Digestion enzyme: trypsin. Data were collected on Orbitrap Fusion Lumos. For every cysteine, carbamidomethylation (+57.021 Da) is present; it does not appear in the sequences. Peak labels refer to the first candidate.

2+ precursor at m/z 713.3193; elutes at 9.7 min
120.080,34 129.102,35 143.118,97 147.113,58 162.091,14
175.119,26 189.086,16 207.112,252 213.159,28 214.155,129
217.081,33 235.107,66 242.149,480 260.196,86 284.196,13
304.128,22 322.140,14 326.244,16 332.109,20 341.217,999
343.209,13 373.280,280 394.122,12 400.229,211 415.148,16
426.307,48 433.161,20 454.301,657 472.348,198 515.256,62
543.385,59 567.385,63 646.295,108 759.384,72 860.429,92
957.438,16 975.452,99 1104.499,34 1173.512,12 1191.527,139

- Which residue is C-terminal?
  R, that is, arginine.

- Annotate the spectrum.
  y1 175.119, y3 343.209, y4 400.229, y5 515.256, y6 646.295, y7 759.384, y8 860.429, y9 975.452, y10 1104.499, y11 1191.527, b2 235.107, b3 322.140, y9-18 957.438, y11-18 1173.512, b3-18 304.128, a2 207.112, int. SED 332.109, imm F 120.080

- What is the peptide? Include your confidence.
  SFSEDTLMDGPAR
Probability correct: 99%

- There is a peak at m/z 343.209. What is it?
  Peak at m/z 343.209, assigned y3: the last 3 residues (PAR), charge 1+.

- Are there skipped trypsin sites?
  Missed sites: 0.

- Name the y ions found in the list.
  y1, y3, y4, y5, y6, y7, y8, y9, y10 and y11.

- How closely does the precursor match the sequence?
  A theoretical m/z of 713.3194 puts the error at -0.1 ppm.